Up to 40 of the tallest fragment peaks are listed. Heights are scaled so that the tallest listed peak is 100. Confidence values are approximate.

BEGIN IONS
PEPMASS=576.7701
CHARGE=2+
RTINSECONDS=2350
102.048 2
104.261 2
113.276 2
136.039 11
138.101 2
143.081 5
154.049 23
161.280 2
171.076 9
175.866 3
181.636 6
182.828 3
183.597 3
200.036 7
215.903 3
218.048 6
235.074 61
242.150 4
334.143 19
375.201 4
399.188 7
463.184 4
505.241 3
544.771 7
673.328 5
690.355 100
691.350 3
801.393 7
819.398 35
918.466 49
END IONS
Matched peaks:
* 375.201 = y3
* 690.355 = y6
* 819.398 = y7
* 918.466 = y8
* 235.074 = b2
* 334.143 = b3
* 463.184 = b4
* 505.241 = y4-NH3
* 673.328 = y6-NH3
* 801.393 = y7-H2O
* 171.076 = b2-CH4SO
* 399.188 = b4-CH4SO
* 544.771 = parent-CH4SO 2+
Proposed sequence: SM[+15.9949]VEPAFAER, high
Mods: oxidation on M2; Molecular formula: C49H77N13O17S; Explained intensity: 79%; Bonds covered: 4 of 9; Observed mass: 1151.526 Da; Order taken from the database: S1-M2, P5-F7, A8-R10

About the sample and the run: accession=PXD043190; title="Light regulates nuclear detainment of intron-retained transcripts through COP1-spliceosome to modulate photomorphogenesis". Sample: Arabidopsis thaliana. Sample conditions: genotype: DCS1 overexpression (YFP tag); treatment: immunoprecipitation bait DCS1 (YFP tag). Protease: trypsin. Acquired on Orbitrap Fusion with HCD.